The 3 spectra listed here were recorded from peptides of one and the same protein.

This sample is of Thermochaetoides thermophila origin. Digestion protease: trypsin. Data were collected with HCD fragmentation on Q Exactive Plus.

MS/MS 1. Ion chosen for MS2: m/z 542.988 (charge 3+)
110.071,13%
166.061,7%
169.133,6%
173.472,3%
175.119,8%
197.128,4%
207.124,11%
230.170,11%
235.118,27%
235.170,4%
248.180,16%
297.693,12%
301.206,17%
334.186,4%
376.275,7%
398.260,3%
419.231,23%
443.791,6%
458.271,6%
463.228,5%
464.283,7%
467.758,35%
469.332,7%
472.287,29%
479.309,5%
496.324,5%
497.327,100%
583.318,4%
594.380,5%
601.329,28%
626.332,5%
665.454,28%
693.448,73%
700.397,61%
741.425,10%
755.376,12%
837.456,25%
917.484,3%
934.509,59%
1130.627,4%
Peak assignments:
  497.327 b_3
  693.448 b_5
  700.397 y_6
  934.509 y_8
  467.758 y_8²⁺
  472.287 y_4
  665.454 a_5
  601.329 y_5
  235.118 internal PH
  837.456 y_7
  419.231 y_7²⁺
  301.206 b_1
  110.071 immonium H
  230.170 tag ion
  207.124 internal PH-CO
  175.119 y_1
  469.332 a_3
  464.283 b_7²⁺
  169.133 internal PV-CO
  594.380 b_4
  463.228 internal PHVE
  197.128 internal PV
  334.186 internal VPH
  1130.627 y_10
  583.318 y_5-H2O
  917.484 y_8-NH3
  398.260 b_2
Peptide: (tmt)-APVPVPHVEPLSR - near certain

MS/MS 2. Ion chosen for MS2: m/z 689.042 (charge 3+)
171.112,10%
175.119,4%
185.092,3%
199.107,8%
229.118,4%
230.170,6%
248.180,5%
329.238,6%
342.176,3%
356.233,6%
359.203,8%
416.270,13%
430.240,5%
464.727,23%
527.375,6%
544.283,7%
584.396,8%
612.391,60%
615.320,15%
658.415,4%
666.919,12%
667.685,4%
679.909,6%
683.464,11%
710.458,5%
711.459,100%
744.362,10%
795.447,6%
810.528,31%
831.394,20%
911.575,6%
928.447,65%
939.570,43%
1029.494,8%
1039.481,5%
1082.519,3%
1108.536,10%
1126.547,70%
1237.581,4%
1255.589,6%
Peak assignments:
  711.459 b_5
  1126.547 y_11
  928.447 y_9
  612.391 b_4
  939.570 b_7
  810.528 b_6
  464.727 y_9²⁺
  831.394 y_8
  615.320 y_6
  416.270 b_2
  683.464 a_5
  1108.536 y_11-H2O
  171.112 internal PT-CO
  744.362 y_7
  199.107 internal PT
  359.203 y_3
  1029.494 y_10
  584.396 a_4
  544.283 y_5
  230.170 tag ion
  329.238 b_1
  1255.589 y_12
  911.575 a_7
  430.240 y_4
  229.118 internal VE
  1237.581 y_12-H2O
  175.119 y_1
  185.092 internal SP
  342.176 y_3-NH3
Peptide: (tmt)-VSPVVVEPTPSEANAPSR - near certain

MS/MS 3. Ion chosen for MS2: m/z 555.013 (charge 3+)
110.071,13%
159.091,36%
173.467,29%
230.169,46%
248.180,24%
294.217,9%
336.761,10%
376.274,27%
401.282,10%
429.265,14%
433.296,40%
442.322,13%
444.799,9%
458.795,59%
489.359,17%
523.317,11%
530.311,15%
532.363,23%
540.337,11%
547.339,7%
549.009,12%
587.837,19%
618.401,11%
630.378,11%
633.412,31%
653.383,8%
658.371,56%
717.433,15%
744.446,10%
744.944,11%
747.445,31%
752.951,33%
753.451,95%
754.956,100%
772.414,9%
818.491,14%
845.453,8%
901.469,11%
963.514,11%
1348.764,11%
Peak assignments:
  458.795 b_4²⁺
  230.169 tag ion
  747.445 y_4
  376.274 y_1
  587.837 b_6²⁺
  489.359 y_2
  549.009 p-H2O³⁺
  523.317 b_5²⁺
  618.401 y_3
  963.514 y_6
  401.282 b_3²⁺
  294.217 b_1²⁺
Peptide: (tmt)-K(tmt)LTDEELK(tmt) - near certain

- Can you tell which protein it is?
  Uncharacterized protein (CTHT_0039320, G0S3Y5, Chaetomium thermophilum).

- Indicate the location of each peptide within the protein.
  KLTDEELK (232-239), VSPVVVEPTPSEANAPSR (359-376), APVPVPHVEPLSR (1094-1106).

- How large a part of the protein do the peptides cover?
  39 out of 1262 residues (3%).